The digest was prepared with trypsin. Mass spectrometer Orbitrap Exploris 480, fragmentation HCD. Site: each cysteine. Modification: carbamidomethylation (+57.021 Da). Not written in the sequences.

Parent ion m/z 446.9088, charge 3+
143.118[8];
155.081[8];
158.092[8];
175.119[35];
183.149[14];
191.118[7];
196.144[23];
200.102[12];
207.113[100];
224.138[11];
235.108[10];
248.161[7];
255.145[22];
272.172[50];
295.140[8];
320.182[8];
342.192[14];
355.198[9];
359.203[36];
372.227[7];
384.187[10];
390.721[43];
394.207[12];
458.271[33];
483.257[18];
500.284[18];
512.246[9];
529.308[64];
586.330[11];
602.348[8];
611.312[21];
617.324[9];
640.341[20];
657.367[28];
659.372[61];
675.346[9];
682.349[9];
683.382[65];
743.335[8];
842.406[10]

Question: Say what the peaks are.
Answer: 158.092 y1-NH3 | 175.119 y1 | 200.102 int AQ | 255.145 y2-NH3 | 272.172 y2 | 320.182 y6-H2O^2+ | 355.198 b4 | 359.203 y3 | 384.187 int PSAQ | 458.271 y4 | 483.257 b5 | 512.246 int PSAQQ | 529.308 y5 | 611.312 b6 | 640.341 y6-NH3 | 657.367 y6 | 682.349 b7

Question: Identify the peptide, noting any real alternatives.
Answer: VPSAQQAQAVSPR
Assignment confidence: near certain
Runners-up: none in contention

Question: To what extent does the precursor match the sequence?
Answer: Theoretical m/z = 446.9090, thus error = -0.4 ppm.

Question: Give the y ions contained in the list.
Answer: y1, y2, y3, y4, y5 and y6.

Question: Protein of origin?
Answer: Type IV-pili assembly fimV-related transmembrane protein (Rmet_2470, Q1LKH9), residues 283 to 295.

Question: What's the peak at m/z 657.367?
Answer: Peak at m/z 657.367, assigned y6: the last 6 residues (QAVSPR), charge 1+.